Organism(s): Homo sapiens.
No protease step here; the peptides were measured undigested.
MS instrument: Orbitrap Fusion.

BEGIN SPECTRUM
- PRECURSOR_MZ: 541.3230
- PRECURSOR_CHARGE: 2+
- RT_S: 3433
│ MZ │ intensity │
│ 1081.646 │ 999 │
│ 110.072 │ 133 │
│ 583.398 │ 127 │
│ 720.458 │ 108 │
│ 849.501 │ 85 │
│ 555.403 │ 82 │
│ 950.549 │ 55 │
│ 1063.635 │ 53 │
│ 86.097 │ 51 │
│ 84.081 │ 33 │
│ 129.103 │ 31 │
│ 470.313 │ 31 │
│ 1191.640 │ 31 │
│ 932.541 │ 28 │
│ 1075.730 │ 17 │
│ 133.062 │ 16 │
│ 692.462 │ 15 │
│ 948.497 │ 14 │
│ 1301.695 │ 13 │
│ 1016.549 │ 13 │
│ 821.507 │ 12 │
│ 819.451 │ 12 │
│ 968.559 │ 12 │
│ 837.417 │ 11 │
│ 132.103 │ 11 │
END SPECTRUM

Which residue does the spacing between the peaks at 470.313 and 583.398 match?
The gap amounts to 113.085; the matching residue is leucine or isoleucine (L/I) at residue mass 113.084.

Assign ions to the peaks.
- 1081.646: prec
- 110.072: imm. H
- 583.398: b5
- 720.458: b6
- 849.501: b7
- 555.403: a5
- 950.549: b8
- 86.097: imm. L/I
- 470.313: b4
- 932.541: b8-18
- 692.462: a6
- 821.507: a7
- 132.103: y1

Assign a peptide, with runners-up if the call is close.
RLLSIHETL
Est. probability: 99%

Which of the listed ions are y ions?
y1.

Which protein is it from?
P3 protein (SLC10A3, P09131), residues 308 to 316.

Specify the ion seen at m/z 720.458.
Peak m/z 720.458 -> b6: the first 6 residues (RLLSIH), charge 1+.

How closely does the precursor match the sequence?
Calculated m/z 541.3218 implies an error of +2.1 ppm.